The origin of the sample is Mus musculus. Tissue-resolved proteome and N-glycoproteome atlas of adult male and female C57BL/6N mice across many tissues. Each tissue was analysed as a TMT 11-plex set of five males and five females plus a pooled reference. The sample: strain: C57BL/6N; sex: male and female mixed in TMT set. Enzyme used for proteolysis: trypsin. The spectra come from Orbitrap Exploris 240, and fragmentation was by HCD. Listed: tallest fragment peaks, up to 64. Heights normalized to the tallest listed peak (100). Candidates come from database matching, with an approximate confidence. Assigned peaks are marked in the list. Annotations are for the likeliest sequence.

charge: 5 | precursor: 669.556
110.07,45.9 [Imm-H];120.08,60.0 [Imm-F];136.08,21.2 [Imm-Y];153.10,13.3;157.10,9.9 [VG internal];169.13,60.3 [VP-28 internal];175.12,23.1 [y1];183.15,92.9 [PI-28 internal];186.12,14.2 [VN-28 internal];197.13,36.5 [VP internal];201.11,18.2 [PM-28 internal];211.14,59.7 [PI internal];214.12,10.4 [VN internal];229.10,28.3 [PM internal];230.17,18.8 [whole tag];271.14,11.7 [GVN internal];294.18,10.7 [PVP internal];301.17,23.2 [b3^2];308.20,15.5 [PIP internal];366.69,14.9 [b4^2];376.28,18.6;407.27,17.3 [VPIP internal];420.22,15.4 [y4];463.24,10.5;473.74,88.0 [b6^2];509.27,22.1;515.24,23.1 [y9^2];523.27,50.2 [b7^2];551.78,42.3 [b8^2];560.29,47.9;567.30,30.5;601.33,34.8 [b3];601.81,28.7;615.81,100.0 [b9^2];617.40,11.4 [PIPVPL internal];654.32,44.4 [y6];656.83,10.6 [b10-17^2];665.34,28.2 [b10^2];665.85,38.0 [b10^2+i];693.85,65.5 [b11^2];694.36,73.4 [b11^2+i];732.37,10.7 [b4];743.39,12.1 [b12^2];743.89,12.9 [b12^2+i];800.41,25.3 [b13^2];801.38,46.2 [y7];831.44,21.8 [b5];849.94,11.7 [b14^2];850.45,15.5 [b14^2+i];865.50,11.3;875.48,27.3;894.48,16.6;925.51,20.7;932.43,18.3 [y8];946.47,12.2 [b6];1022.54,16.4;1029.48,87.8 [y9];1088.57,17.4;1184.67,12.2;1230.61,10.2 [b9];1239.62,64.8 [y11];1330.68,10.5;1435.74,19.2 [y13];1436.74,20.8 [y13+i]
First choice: (+229.16)-YAHMVDVGQVGVNVPIPVPLPMFSFTGSR - near certain
Modifications: a TMT 6/10/11-plex tag on the N-terminus
Formula: C151[13C]4H240N37[15N]O40S2
Calculated monoisotopic mass: 3342.7460 Da
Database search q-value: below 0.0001
Protein match: Methylmalonate-semialdehyde/malonate-semialdehyde dehydrogenase [acylating], mitochondrial (Aldh6a1, Q9EQ20)
Protein's organism: Mus musculus
Residues whose order the peaks leave open: Y1-H3, P15-I16, P17-V18, P19-L20, S24-F25, T26-S28